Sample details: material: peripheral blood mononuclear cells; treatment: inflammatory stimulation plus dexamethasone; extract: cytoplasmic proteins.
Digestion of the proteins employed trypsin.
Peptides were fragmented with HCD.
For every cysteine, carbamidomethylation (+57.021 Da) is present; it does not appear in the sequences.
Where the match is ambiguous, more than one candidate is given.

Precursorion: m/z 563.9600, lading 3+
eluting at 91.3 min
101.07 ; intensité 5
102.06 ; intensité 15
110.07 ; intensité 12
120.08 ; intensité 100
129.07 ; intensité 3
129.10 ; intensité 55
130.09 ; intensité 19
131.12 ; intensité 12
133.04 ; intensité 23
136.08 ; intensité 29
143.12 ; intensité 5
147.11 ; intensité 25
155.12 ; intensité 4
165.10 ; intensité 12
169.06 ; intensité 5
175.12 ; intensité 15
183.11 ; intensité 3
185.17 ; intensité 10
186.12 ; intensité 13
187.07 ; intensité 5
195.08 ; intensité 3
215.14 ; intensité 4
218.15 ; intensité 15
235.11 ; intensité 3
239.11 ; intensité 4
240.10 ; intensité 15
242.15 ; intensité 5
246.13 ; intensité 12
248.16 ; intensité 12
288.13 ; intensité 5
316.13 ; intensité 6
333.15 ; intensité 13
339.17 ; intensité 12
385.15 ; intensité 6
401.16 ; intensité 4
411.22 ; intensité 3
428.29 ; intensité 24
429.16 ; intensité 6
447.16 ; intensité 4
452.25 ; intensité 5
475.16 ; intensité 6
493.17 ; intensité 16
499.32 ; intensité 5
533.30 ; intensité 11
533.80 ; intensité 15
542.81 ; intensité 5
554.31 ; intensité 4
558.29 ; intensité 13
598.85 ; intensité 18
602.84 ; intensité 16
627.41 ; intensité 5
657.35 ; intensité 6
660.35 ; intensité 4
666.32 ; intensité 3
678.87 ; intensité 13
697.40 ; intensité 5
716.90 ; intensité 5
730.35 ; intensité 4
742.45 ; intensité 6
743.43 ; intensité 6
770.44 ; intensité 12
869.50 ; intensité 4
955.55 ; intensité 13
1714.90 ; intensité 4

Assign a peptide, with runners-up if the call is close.
EGFCLQNVDKAPLAK
Match confidence: near certain, 99%

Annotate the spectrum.
101.07,immonium Q
102.06,a1
120.08,immonium F
129.10,y1-H2O
130.09,y1-NH3
133.04,immonium C(cam)
147.11,y1
169.06,b2-H2O
187.07,b2
218.15,y2
242.15,int LQ
316.13,b3-H2O
428.29,y4
499.32,y5
533.30,y10-H2O 2+
533.80,y10-NH3 2+
558.29,precursor-NH3 3+
598.85,y11 2+
627.41,y6
678.87,y12 2+
742.45,y7
955.55,y9

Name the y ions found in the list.
y1, y2, y4, y5, y6, y7, y9, y11 and y12.

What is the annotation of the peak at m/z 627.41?
The ion y6 gives the peak at m/z 627.41; it corresponds to the last 6 residues (KAPLAK), charge 1+.

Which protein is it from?
Ribosomal protein S6 kinase alpha-5 (RPS6KA5, O75582), residues 728 to 742.